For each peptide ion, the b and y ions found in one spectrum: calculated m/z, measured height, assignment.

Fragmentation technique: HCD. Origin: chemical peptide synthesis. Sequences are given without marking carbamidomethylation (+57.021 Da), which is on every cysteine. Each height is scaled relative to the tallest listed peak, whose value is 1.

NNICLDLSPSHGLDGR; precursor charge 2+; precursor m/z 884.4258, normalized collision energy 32
* 175.119 / 0.29 = y1
* 229.093 / 1.00 = b2
* 232.140 / 0.56 = y2
* 342.177 / 0.37 = b3
* 838.417 / 0.78 = y8
* 925.449 / 0.66 = y9
* 1038.533 / 0.51 = y10
* 1153.560 / 0.59 = y11
* 1266.644 / 0.44 = y12
* 1426.674 / 0.66 = y13
* 1536.711 / 0.28 = b14

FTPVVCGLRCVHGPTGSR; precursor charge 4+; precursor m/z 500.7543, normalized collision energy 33
* 175.119 / 0.15 = y1
* 249.123 / 0.25 = b2
* 259.140 / 0.10 = y5++
* 287.651 / 0.02 = y6++
* 319.172 / 0.08 = y3
* 356.180 / 0.09 = y7++
* 420.220 / 0.08 = y4
* 445.245 / 0.11 = b4
* 486.235 / 0.08 = y13+++
* 517.273 / 0.23 = y5
* 519.258 / 0.46 = y14+++
* 552.280 / 0.25 = y15+++
* 563.780 / 0.02 = y10++
* 574.294 / 0.53 = y6
* 584.631 / 0.41 = y16+++
* 618.314 / 0.06 = y17+++
* 620.322 / 0.03 = y11++
* 648.833 / 0.26 = y12++
* 711.353 / 0.15 = y7
* 728.848 / 0.61 = y13++
* 778.383 / 1.00 = y14++
* 827.917 / 0.34 = y15++
* 970.452 / 0.02 = y9

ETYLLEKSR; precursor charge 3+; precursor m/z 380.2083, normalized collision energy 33
* 175.119 / 0.24 = y1
* 195.627 / 0.03 = y3++
* 231.098 / 0.01 = b2
* 260.148 / 0.03 = y4++
* 262.151 / 0.23 = y2
* 316.690 / 0.38 = y5++
* 373.232 / 0.40 = y6++
* 390.246 / 0.57 = y3
* 454.764 / 0.11 = y7++
* 505.287 / 0.01 = y8++
* 519.289 / 1.00 = y4
* 632.373 / 0.91 = y5
* 745.457 / 0.24 = y6
* 908.520 / 0.01 = y7

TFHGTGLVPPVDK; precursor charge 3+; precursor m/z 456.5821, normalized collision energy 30
* 147.113 / 0.04 = y1
* 229.634 / 0.02 = y4++
* 262.140 / 0.10 = y2
* 278.160 / 0.47 = y5++
* 327.695 / 0.01 = y6++
* 357.682 / 0.01 = b7++
* 361.208 / 0.03 = y3
* 386.182 / 0.06 = b3
* 443.204 / 0.03 = b4
* 458.261 / 0.33 = y4
* 544.251 / 0.03 = b5
* 555.314 / 1.00 = y5
* 560.311 / 0.01 = y11++
* 601.273 / 0.18 = b6
* 654.382 / 0.04 = y6
* 714.357 / 0.54 = b7
* 813.425 / 0.08 = b8

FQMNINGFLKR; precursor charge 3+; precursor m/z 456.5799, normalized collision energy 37
* 175.119 / 0.77 = y1
* 276.134 / 0.40 = b2
* 282.187 / 0.05 = y4++
* 303.214 / 0.23 = y2
* 310.698 / 0.06 = y5++
* 367.719 / 0.09 = y6++
* 407.175 / 0.04 = b3
* 416.298 / 0.33 = y3
* 424.261 / 0.06 = y7++
* 481.283 / 0.04 = y8++
* 521.218 / 0.03 = b4
* 546.803 / 0.02 = y9++
* 563.366 / 0.15 = y4
* 620.388 / 0.72 = y5
* 734.431 / 1.00 = y6
* 847.515 / 0.30 = y7
* 961.558 / 0.25 = y8
* 1092.598 / 0.02 = y9

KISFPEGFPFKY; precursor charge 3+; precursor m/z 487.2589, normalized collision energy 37
* 182.081 / 0.07 = y1
* 242.186 / 0.06 = b2
* 277.652 / 0.49 = y4++
* 287.173 / 0.04 = b5++
* 310.176 / 0.93 = y2
* 329.218 / 0.06 = b3
* 351.695 / 0.02 = b6++
* 457.245 / 0.29 = y3
* 476.287 / 1.00 = b4
* 554.297 / 0.79 = y4
* 573.340 / 0.07 = b5
* 701.366 / 0.04 = y5
* 702.382 / 0.06 = b6
* 758.387 / 0.07 = y6
* 759.404 / 0.37 = b7
* 887.430 / 0.02 = y7
* 906.472 / 0.03 = b8

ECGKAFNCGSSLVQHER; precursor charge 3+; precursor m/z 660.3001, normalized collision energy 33
* 175.119 / 0.37 = y1
* 221.114 / 0.08 = y3++
* 290.081 / 0.11 = b2
* 304.162 / 0.26 = y2
* 334.677 / 0.16 = y5++
* 391.219 / 0.07 = y6++
* 434.735 / 0.07 = y7++
* 441.220 / 0.54 = y3
* 475.197 / 0.12 = b4
* 478.251 / 0.07 = y8++
* 506.762 / 0.04 = y9++
* 546.234 / 0.08 = b5
* 569.279 / 0.95 = y4
* 586.777 / 0.09 = y10++
* 643.799 / 0.10 = y11++
* 668.347 / 1.00 = y5
* 693.302 / 0.05 = b6
* 717.333 / 0.10 = y12++
* 752.852 / 0.13 = y13++
* 781.432 / 0.43 = y6
* 807.345 / 0.05 = b7
* 816.899 / 0.06 = y14++
* 845.410 / 0.28 = y15++
* 868.464 / 0.60 = y7
* 925.425 / 0.06 = y16++
* 955.496 / 0.32 = y8
* 1012.517 / 0.45 = y9
* 1024.397 / 0.04 = b9
* 1172.548 / 0.14 = y10
* 1286.591 / 0.09 = y11
* 1538.673 / 0.04 = b14

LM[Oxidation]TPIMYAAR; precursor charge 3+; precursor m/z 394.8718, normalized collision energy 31
* 175.119 / 0.64 = y1
* 246.156 / 0.21 = y2
* 261.127 / 0.12 = b2
* 317.193 / 0.54 = y3
* 362.174 / 0.06 = b3
* 459.227 / 0.21 = b4
* 480.257 / 1.00 = y4
* 572.311 / 0.21 = b5
* 611.297 / 0.37 = y5

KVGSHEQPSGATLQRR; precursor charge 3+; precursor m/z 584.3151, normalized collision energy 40
* 175.119 / 0.23 = y1
* 493.281 / 0.29 = y9++
* 557.310 / 0.26 = y10++
* 621.831 / 0.36 = y11++
* 690.361 / 0.26 = y12++
* 733.877 / 0.17 = y13++
* 762.387 / 1.00 = y14++
* 811.922 / 0.54 = y15++
* 985.554 / 0.07 = y9

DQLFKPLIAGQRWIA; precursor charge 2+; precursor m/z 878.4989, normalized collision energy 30
* 203.139 / 0.01 = y2
* 244.093 / 0.78 = b2
* 357.177 / 0.74 = b3
* 504.245 / 0.11 = b4
* 545.319 / 0.02 = y4
* 562.832 / 0.02 = y10++
* 626.880 / 0.11 = y11++
* 632.340 / 0.01 = b5
* 673.378 / 0.01 = y5
* 684.393 / 0.03 = b12++
* 700.414 / 0.04 = y12++
* 729.393 / 0.02 = b6
* 730.399 / 0.09 = y6
* 756.956 / 0.03 = y13++
* 777.433 / 0.03 = b13++
* 801.437 / 0.15 = y7
* 820.985 / 0.06 = y14++
* 833.975 / 0.04 = b14++
* 842.477 / 0.01 = b7
* 914.521 / 0.07 = y8
* 955.561 / 0.02 = b8
* 1026.598 / 0.01 = b9
* 1027.605 / 0.03 = y9
* 1124.657 / 1.00 = y10
* 1252.752 / 0.15 = y11
* 1399.821 / 0.07 = y12
* 1512.905 / 0.02 = y13